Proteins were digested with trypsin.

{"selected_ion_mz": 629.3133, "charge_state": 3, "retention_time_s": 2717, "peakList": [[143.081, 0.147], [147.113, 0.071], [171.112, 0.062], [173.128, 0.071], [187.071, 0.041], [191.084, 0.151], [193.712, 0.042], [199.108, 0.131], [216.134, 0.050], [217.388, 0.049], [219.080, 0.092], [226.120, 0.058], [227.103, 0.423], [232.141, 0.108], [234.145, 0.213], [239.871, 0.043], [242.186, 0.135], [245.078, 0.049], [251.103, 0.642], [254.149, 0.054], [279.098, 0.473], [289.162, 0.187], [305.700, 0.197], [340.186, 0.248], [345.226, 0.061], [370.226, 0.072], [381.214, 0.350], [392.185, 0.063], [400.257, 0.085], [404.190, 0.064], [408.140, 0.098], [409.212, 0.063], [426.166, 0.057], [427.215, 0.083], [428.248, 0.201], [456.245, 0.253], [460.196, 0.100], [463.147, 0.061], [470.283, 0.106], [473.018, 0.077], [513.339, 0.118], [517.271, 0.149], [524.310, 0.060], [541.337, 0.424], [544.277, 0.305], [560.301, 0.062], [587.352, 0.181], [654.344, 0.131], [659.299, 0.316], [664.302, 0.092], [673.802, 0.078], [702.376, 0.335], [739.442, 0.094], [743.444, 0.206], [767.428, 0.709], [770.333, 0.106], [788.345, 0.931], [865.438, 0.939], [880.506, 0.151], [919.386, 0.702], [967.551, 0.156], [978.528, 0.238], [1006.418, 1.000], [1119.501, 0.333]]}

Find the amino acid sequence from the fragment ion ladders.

The precursor appears at m/z 629.3133 with charge 3+; its neutral mass is 1884.918 Da.

From the C-terminus, the y series, with water plus one proton (19.018) as its origin:
y1 147.113: +128.095 = K
y2 234.145: +87.032 = S
y3 381.214: +147.069 = F
y4 544.277: +163.063 = Y
y5 659.299: +115.022 = D
y6 788.345: +129.046 = E
y7 919.386: +131.041 = M
y8 1006.418: +87.032 = S
y9 1119.501: +113.083 = L/I
From the last y ion to the whole peptide (MH+): 766.42 = a gap, left open

b ladder, starting at 1.007 for a proton, read from the N-terminus:
b2 242.186: +241.179 = maybe K + L/I; order not shown
b? 428.248: +186.062 = maybe W, or A + D, or E + G; order not shown
b? 541.337: +113.089 = L/I
b? 767.428: +226.091 = maybe E + P; order not shown
b? 880.506: +113.078 = L/I
b? 967.551: +87.045 = S

Together the steps give <241.179><186.062>L<226.091>LSMEDYFSK, with each open stretch written as its mass. L is written for L/I.

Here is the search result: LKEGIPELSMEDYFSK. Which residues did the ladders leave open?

Gap 241.179 -> LK (241.179)
Gap 186.062 -> EG (186.064)
Gap 226.091 -> PE (226.095)
Calculated mass 1884.918 Da; observed 1884.918 Da.

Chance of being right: 99%
Interpreted peaks: y1 at 147.113, y2 at 234.145, y3 at 381.214, y4 at 544.277, y5 at 659.299, y6 at 788.345, y7 at 919.386, y7 2+ at 460.196, y8 at 1006.418, y9 at 1119.501, b2 at 242.186, b4 at 428.248, b5 at 541.337, b7 at 767.428, b8 at 880.506, b9 at 967.551, y2-H2O at 216.134, y6-H2O at 770.333, y11-H2O 2+ at 664.302, b5-NH3 at 524.310, a4 at 400.257, a5 at 513.339, internal GI at 171.112, internal EG at 187.071, internal SM-CO at 191.084, internal PE-CO at 199.108, internal SM at 219.080, internal PE at 227.103, internal ED at 245.078, internal DY-CO at 251.103, internal DY at 279.098, internal IPE at 340.186, internal EDY at 408.140, internal DYF at 426.166, internal PELS at 427.215, internal SMED at 463.147